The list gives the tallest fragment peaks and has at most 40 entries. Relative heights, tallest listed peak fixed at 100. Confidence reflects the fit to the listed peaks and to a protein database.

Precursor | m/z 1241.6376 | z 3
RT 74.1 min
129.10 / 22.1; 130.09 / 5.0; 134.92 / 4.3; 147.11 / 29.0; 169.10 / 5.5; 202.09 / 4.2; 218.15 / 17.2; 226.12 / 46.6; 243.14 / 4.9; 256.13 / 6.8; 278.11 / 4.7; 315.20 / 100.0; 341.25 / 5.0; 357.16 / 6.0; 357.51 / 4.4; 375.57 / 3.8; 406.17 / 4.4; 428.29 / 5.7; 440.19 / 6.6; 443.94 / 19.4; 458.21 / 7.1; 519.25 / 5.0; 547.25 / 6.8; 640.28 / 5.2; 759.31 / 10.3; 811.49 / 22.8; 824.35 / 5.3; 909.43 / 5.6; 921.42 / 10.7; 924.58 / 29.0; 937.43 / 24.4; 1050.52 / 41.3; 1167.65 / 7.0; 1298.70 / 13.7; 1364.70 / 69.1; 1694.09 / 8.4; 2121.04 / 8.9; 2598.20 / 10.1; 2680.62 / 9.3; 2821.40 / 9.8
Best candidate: KIVDEILLGEGMPQMTSMTVGQPGTYQYNLIPAK
How sure: 90%
Alternative assignments: nothing close
Modifications: none
Chemical formula: C165H268N40O51S3
Monoisotopic mass: 3721.8769 Da
Precursor mass error: +3.8 ppm
Cleavages seen: 9 of 33
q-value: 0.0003
Ion assignments: y1-H2O+ 129.10; y1-NH3+ 130.09; y1+ 147.11; internal PA 169.10; y2+ 218.15; internal PQ 226.12; internal PGT 256.13; internal YN 278.11; y3+ 315.20; b3+ 341.25; internal MPQ 357.16; internal QYN 406.17; y4+ 428.29; internal PQMT 458.21; internal QYNL 519.25; internal PGTYQ 547.25; b7+ 811.49; b8+ 924.58; b12+ 1298.70; y12+ 1364.70

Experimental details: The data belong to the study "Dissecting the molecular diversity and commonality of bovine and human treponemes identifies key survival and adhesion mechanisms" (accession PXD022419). Experimental condition: material: cell pellet. The protease here was trypsin. Instrument used: Q Exactive.